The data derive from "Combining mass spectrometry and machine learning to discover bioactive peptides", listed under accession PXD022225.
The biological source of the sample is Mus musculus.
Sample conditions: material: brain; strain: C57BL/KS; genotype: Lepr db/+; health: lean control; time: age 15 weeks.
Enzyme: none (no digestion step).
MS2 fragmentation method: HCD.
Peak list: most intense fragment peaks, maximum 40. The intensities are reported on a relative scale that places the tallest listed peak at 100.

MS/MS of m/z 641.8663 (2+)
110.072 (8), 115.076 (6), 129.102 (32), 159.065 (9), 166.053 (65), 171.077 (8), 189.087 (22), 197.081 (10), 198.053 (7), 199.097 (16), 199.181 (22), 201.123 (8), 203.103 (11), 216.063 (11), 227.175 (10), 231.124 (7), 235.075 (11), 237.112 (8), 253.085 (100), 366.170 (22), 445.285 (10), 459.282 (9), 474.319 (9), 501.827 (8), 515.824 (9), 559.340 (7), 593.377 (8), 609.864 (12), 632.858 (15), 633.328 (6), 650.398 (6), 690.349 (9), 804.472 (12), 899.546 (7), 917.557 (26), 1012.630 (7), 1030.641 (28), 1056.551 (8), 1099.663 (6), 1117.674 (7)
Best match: ILKHTGPGLLSM(ox) 50%; alternatively ILKHTGPGILSM(ox) 50%
Peak labels for the first candidate: y_1 166.053, y_2 253.085, y_3 366.170, y_6 633.328, y_7 690.349, y_10 1056.551, b_2 227.175, b_5 593.377, b_6 650.398, b_8 804.472, b_9 917.557, b_9^2 459.282, b_10 1030.641, b_10^2 515.824, b_11 1117.674, b_11^2 559.340, y_2-CH4SO 189.087, y_2-H2O 235.075, b_4-H2O 474.319, b_9-H2O 899.546, b_10-H2O 1012.630, b_11-H2O 1099.663, a_2 199.181, p-CH4SO^2 609.864, p-H2O^2 632.858, int LS 201.123, Imm-H 110.072